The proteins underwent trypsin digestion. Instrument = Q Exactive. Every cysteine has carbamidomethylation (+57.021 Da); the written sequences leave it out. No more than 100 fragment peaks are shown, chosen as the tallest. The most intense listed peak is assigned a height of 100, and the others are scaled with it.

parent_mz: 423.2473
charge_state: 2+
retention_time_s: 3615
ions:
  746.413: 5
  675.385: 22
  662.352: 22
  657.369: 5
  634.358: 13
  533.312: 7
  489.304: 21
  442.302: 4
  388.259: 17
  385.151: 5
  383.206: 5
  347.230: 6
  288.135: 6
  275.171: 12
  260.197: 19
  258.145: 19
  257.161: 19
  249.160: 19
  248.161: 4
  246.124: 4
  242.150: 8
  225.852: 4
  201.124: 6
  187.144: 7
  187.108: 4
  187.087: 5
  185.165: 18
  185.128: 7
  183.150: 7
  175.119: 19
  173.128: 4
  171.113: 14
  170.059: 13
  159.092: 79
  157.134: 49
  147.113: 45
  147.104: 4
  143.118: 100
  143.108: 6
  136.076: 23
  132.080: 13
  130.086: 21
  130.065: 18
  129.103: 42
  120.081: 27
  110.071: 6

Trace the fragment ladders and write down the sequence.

The precursor's neutral mass is 844.480 Da, given m/z 423.2473 and charge 2+.

Here is the y series, read from the C-terminus and starting from water plus a proton (19.018):
y1 147.113: +128.095 = K
y2 275.171: +128.058 = Q
y3 388.259: +113.088 = L/I
y4 489.304: +101.045 = T
y5 675.385: +186.081 = W
From the last y ion to the intact peptide (MH+): 170.10 = possibly A + V, or G + L/I (order not shown)

That gives [170.10 Da]WTLQK; these steps do not settle the rest. Mass does not tell L from I, so L stands for either.

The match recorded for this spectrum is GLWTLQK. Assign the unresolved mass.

GL weighs 170.106, for the gap of 170.10.
The peptide's calculated mass is 844.481 Da.

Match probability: 0.99
What each peak is: 129.103 is y1-H2O, 130.086 is y1-NH3, 143.118 is a2, 147.113 is y1, 159.092 is immonium W, 171.113 is b2, 242.150 is int. LQ, 257.161 is y2-H2O, 258.145 is y2-NH3, 275.171 is y2, 288.135 is int. WT, 388.259 is y3, 489.304 is y4, 657.369 is y5-H2O, 675.385 is y5